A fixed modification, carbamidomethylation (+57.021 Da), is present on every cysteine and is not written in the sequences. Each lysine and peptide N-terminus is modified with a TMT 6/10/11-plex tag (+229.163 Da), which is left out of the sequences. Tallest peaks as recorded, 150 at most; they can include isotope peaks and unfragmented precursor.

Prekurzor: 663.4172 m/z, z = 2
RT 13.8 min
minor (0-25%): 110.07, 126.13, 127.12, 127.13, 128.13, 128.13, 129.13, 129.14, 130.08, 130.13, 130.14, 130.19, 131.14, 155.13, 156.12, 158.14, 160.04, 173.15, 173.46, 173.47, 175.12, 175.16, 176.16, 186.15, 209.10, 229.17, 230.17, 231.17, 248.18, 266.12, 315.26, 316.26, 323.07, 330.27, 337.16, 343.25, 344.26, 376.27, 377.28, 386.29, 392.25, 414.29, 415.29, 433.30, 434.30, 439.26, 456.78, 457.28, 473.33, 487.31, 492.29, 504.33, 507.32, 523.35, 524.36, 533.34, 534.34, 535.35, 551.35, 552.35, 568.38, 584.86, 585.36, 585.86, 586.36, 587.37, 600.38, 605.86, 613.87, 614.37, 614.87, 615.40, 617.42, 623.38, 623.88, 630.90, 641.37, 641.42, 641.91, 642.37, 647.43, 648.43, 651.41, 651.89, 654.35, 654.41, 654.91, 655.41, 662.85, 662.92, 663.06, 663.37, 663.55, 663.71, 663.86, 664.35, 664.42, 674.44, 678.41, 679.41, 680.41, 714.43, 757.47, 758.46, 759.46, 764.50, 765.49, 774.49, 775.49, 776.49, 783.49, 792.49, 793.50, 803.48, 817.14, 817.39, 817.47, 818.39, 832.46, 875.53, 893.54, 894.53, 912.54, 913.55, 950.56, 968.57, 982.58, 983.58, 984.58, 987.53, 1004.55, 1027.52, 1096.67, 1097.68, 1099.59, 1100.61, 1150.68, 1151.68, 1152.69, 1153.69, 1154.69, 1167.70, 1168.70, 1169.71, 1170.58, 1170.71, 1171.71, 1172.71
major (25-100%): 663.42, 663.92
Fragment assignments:
376.27,y1
433.30,y2
534.34,y3
647.43,y4
775.49,y5
912.54,y6
456.78,y6 2+
983.58,y7
492.29,y7 2+
343.25,b1
414.29,b2
551.35,b3
679.41,b4
792.49,b5
893.54,b6
950.56,b7
757.47,y5-H2O
758.46,y5-NH3
533.34,b3-H2O
774.49,b5-H2O
875.53,b6-H2O
315.26,a1
386.29,a2
523.35,a3
651.41,a4
764.50,a5
654.41,p-H2O 2+
654.91,p-NH3 2+
663.42,p 2+
209.10,int AH
266.12,int HQ
337.16,int AHQ
110.07,imm. H
230.17,intact tag
126.13,reporter
127.12,reporter
127.13,reporter
128.13,reporter
128.13,reporter
129.13,reporter
129.14,reporter
130.13,reporter
130.14,reporter
131.14,reporter
231.17,intact tag isotope
316.26,a1 isotope
344.26,b1 isotope
377.28,y1 isotope
415.29,b2 isotope
434.30,y2 isotope
457.28,y6 2+ isotope
524.36,a3 isotope
535.35,y3 isotope
552.35,b3 isotope
648.43,y4 isotope
655.41,p-NH3 2+ isotope
680.41,b4 isotope
759.46,y5-NH3 isotope
765.49,a5 isotope
776.49,y5 isotope
793.50,b5 isotope
894.53,b6 isotope
913.55,y6 isotope
984.58,y7 isotope
First choice: LAHQITGK - near certain, 99%
Mass error: -2.6 ppm
Intensity explained: 61%
Cleavages seen: 7 of 7
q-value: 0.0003
Protein match: Uncharacterized protein (CTHT_0047130, G0S9T7)
Taxon: Chaetomium thermophilum
Precursor neutral mass: 1324.820 Da
Residues the ladder does not order: none

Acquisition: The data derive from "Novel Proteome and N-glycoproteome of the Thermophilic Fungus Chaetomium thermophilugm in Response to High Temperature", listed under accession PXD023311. The sample under study is from Thermochaetoides thermophila. Proteolytic enzyme: trypsin. Mass spectrometer Q Exactive Plus, fragmentation HCD.